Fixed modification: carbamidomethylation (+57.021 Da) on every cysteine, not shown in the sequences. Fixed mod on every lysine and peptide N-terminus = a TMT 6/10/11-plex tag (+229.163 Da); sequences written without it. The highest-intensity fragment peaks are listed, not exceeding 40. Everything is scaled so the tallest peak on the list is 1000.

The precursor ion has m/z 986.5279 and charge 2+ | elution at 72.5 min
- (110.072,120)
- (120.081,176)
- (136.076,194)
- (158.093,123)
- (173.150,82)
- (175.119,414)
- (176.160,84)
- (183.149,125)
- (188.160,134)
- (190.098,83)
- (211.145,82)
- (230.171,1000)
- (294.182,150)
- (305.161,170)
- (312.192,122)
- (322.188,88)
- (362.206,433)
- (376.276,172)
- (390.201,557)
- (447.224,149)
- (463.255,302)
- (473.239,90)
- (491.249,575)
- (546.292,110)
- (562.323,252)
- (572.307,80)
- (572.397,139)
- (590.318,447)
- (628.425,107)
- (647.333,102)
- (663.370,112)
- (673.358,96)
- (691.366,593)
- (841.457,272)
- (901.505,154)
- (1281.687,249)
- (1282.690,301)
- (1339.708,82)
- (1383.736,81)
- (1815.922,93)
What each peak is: 175.12 y1 | 322.19 y2 | 841.46 y7 | 1281.69 y11 | 390.20 b1 | 491.25 b2 | 590.32 b3 | 691.37 b4 | 901.51 b6 | 158.09 y1-NH3 | 305.16 y2-NH3 | 473.24 b2-H2O | 572.31 b3-H2O | 673.36 b4-H2O | 362.21 a1 | 463.26 a2 | 562.32 a3 | 663.37 a4 | 183.15 int PL-CO | 211.15 int PL | 294.18 int TPL-H2O | 312.19 int TPL | 120.08 imm F | 136.08 imm Y | 230.17 tag ion | 1282.69 y11 iso1
First choice: CTVTPLTEGSLYVFR
Confidence: 99%
Alternative assignments: nothing close
Monoisotopic mass: 1971.0338 Da; Share of listed intensity explained: 82%; Backbone bonds with an ion: 8 of 14; From protein: Titin (Ttn, A2ASS6); Protein positions: 15931-15945; Taxon: Mus musculus; Order taken from the database: P5-L6, T7-E8, G9-V13

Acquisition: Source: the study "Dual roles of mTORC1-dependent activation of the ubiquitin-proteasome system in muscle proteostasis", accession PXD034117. Sample species: Mus musculus. The sample: material: skeletal muscle. Digested with trypsin. Spectra from Q Exactive HF.